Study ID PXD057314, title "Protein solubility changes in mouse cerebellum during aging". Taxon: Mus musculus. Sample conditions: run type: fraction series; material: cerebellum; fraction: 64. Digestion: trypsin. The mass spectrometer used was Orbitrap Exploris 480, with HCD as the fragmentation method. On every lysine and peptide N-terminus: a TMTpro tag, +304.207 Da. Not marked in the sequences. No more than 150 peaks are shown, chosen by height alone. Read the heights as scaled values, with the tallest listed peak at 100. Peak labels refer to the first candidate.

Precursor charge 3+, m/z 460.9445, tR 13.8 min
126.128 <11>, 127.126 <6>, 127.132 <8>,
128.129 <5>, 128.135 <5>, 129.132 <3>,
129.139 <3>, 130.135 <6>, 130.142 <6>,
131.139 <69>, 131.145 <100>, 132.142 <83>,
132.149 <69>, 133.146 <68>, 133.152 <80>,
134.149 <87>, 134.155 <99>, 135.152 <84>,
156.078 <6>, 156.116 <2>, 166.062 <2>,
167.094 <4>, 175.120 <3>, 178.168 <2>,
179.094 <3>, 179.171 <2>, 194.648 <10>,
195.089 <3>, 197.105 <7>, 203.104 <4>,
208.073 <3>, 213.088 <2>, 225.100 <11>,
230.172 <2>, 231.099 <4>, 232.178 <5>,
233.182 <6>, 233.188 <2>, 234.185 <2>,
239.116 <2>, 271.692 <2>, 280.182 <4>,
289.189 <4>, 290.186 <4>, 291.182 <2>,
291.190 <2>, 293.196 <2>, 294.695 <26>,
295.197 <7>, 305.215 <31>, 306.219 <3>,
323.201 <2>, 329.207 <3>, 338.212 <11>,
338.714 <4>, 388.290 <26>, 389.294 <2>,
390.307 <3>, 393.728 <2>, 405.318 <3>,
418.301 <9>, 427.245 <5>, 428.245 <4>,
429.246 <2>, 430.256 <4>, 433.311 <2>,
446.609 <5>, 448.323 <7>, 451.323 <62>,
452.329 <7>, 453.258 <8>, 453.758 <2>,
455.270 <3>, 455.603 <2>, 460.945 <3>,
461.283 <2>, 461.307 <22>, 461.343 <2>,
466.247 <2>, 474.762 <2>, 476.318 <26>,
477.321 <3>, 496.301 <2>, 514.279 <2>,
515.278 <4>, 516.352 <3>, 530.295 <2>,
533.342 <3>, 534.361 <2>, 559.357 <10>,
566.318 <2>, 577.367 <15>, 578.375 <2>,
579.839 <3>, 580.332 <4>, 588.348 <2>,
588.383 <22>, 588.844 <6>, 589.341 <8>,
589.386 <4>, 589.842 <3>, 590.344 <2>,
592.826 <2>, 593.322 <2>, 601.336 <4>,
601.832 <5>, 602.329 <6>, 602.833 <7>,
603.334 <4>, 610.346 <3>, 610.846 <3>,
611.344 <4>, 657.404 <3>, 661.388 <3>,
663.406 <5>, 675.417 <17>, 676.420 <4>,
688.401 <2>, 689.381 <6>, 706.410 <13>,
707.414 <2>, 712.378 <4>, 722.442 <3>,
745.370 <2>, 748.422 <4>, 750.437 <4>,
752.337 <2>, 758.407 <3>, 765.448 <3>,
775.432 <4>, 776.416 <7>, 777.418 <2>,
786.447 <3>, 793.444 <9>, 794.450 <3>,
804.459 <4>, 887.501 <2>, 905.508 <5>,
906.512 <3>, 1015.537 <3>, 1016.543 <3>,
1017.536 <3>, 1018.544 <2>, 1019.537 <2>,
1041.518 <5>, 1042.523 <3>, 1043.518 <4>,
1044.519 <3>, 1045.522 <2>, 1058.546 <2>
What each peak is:
- y1, 156.078
- y2, 588.383
- y2 2+, 294.695
- y3, 675.417
- y3 2+, 338.212
- b4, 706.410
- b5, 793.444
- y3-H2O, 657.404
- y3-H2O 2+, 329.207
- b4-H2O, 688.401
- b4-NH3, 689.381
- b5-H2O, 775.432
- b5-NH3, 776.416
- a5, 765.448
- p-NH3 3+, 455.270
- p 3+, 460.945
- tag ion, 305.215
- reporter ion, 126.128
- reporter ion, 127.126
- reporter ion, 127.132
- reporter ion, 128.129
- reporter ion, 128.135
- reporter ion, 129.132
- reporter ion, 129.139
- reporter ion, 130.135
- reporter ion, 130.142
- reporter ion, 131.139
- reporter ion, 131.145
- reporter ion, 132.142
- reporter ion, 132.149
- reporter ion, 133.146
- reporter ion, 133.152
- reporter ion, 134.149
- reporter ion, 134.155
- reporter ion, 135.152
- y2 2+ isotope, 295.197
- tag ion isotope, 306.219
- y3 2+ isotope, 338.714
- p-NH3 3+ isotope, 455.603
- p 3+ isotope, 461.283
- y2 isotope, 589.386
- y3 isotope, 676.420
- b4 isotope, 707.414
- b5-NH3 isotope, 777.418
- b5 isotope, 794.450
Candidates, best first:
  SLSNSKH	toss-up, 45%
Precursor neutral mass: 1379.812 Da